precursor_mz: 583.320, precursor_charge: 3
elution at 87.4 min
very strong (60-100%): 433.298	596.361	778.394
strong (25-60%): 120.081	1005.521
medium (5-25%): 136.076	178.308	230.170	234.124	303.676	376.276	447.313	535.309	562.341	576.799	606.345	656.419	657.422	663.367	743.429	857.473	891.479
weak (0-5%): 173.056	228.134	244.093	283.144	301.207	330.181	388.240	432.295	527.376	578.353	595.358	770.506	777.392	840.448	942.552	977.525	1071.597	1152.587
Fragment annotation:
376.276: y1
433.298: y2
596.361: y3
743.429: y4
857.473: y5
301.207: b1
388.240: b2
535.309: b3
606.345: b4
663.367: b5
778.394: b6
891.479: b7
1005.521: b8
1152.587: b9
578.353: y3-H2O
840.448: y5-NH3
977.525: a8
173.056: int. GD
228.134: int. LN
244.093: int. AGD
120.081: Imm-F
136.076: Imm-Y
230.170: whole tag
Peptide: (tmt)-ASFAGDLNFYGK(tmt) (confidence 0.99)
Modifications: a TMT 6/10/11-plex tag on the N-terminus and a TMT 6/10/11-plex tag on K12 | Share of listed intensity explained: 83% | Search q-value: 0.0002 | Precursor neutral mass: 1746.938 Da

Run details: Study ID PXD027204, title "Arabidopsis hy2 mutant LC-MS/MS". The sample was prepared from Arabidopsis thaliana. Conditions of this sample: strain: Col-4; material: seedlings; genotype: wild type; medium: half-strength Murashige and Skoog, 1% sucrose, agar; fraction: 5. The proteins were cleaved with trypsin. The mass spectrometer used was Orbitrap Fusion Lumos, with HCD as the fragmentation method.